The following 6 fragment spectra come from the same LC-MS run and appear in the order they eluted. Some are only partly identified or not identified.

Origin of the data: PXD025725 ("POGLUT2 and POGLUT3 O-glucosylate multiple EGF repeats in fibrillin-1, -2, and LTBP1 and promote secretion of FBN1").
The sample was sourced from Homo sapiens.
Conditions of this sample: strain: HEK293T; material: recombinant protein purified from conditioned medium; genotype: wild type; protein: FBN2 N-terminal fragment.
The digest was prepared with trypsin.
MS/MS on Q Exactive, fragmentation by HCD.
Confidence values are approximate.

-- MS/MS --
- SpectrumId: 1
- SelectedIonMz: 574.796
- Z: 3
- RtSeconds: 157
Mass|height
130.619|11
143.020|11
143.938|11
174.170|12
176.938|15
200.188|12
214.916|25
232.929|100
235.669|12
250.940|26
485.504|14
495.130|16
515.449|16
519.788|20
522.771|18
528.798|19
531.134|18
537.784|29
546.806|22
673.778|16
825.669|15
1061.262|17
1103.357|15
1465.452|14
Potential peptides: none found

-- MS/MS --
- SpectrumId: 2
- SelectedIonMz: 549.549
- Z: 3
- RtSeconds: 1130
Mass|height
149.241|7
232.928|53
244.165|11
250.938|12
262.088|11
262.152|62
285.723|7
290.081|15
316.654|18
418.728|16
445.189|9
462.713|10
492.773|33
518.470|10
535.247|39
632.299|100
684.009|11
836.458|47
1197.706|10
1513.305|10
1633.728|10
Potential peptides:
- C(cam)EC(cam)EMGFTPASDSR, probability 90%
Theoretical neutral mass: 1645.6171 Da
Residues the ladder does not order: C1-E2, C3-T8, A10-D12, S13-R14
Marked peaks:
| m/z | ion |
|---|---|
| 262.088 | a2 |
| 262.152 | y2 |
| 290.081 | b2 |
| 316.654 | y6++ |
| 535.247 | y5 |
| 632.299 | y6 |

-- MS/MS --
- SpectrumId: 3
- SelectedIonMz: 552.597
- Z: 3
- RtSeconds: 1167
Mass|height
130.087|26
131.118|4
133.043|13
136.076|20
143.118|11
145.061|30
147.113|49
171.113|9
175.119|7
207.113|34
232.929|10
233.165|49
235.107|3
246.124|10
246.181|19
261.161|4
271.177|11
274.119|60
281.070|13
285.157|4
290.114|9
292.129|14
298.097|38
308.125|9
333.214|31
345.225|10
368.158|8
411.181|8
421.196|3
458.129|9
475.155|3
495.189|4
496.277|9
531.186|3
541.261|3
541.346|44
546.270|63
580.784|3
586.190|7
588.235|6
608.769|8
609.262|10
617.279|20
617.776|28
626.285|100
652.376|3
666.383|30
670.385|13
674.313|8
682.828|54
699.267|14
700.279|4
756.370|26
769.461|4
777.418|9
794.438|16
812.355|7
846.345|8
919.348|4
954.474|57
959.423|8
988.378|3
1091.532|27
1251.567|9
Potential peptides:
- GSFIC(cam)HC(cam)QLGYSVK, probability 99%
Theoretical neutral mass: 1654.7596 Da
Residues the ladder does not order: G1-S2, L9-G10
Marked peaks:
| m/z | ion |
|---|---|
| 130.087 | y1-NH3 |
| 133.043 | C(cam) immonium |
| 136.076 | Y immonium |
| 143.118 | int LG-CO |
| 145.061 | b2 |
| 147.113 | y1 |
| 171.113 | int LG |
| 207.113 | int SF-CO |
| 233.165 | int FI-CO |
| 235.107 | int SF |
| 246.181 | y2 |
| 261.161 | int FI |
| 274.119 | b3-H2O |
| 290.114 | int GYS-H2O |
| 292.129 | b3 |
| 298.097 | int C(cam)H |
| 308.125 | int GYS |
| 333.214 | y3 |
| 411.181 | int IC(cam)H |
| 458.129 | int C(cam)HC(cam) |
| 496.277 | y4 |
| 546.270 | y9++ |
| 586.190 | int C(cam)HC(cam)Q |
| 617.279 | y10-H2O++ |
| 617.776 | y10-NH3++ |
| 626.285 | y10++ |
| 666.383 | y6 |
| 674.313 | y11-NH3++ |
| 682.828 | y11++ |
| 777.418 | y7-NH3 |
| 794.438 | y7 |
| 954.474 | y8 |
| 1091.532 | y9 |
| 1251.567 | y10 |

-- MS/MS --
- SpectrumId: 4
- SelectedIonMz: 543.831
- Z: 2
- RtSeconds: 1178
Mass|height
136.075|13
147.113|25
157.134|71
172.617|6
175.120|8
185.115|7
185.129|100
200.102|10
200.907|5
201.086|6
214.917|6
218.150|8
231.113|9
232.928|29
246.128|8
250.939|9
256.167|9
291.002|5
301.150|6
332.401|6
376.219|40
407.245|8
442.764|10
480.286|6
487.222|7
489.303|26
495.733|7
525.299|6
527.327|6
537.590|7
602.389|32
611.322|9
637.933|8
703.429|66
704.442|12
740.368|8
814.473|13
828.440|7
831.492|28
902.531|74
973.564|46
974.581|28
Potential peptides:
- IAAQTLLGTAK, probability 99%
Theoretical neutral mass: 1085.6445 Da
Residues the ladder does not order: G8-T9
Marked peaks:
| m/z | ion |
|---|---|
| 147.113 | y1 |
| 157.134 | a2 |
| 185.129 | b2 |
| 200.102 | int AQ |
| 218.150 | y2 |
| 256.167 | b3 |
| 301.150 | int AQT |
| 376.219 | y4 |
| 407.245 | y8-H2O++ |
| 442.764 | y9-H2O++ |
| 489.303 | y5 |
| 602.389 | y6 |
| 703.429 | y7 |
| 814.473 | y8-NH3 |
| 831.492 | y8 |
| 902.531 | y9 |
| 973.564 | y10 |

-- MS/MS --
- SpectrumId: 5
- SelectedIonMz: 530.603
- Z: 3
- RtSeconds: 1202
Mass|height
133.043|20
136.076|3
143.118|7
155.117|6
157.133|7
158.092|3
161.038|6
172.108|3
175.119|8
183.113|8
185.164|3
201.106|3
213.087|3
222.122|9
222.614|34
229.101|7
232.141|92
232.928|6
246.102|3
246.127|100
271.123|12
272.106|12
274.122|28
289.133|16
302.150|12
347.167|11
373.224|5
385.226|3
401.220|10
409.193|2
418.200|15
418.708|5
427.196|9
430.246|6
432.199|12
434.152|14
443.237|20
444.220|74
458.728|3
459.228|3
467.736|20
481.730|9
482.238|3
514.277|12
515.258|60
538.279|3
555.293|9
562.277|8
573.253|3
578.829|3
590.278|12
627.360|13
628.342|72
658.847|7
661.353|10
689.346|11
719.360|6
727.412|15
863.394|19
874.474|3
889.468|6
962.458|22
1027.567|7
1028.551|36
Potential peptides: unknown
Several fragments fit a peptide of similar m/z: C(cam)IC(cam)KPGFVLAPNGR, charge 3, m/z 530.28; its peaks: y1 175.119, y2 232.141, b2 274.122, b3 434.152, y4 443.237, y5 514.277, y6 627.360, b7 863.394, b8 962.458, y10 1027.567

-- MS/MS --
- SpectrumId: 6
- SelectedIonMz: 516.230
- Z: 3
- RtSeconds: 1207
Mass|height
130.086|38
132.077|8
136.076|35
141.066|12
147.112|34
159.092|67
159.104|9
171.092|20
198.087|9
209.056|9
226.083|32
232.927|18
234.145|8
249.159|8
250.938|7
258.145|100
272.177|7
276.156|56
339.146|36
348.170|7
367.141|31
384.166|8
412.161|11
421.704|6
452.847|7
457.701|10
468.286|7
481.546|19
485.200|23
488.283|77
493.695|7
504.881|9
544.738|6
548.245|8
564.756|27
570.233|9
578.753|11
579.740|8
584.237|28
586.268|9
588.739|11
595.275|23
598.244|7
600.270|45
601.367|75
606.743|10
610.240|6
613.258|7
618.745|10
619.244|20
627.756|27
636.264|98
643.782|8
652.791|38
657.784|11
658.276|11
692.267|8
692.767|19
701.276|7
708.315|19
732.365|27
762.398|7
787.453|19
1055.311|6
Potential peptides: no confident match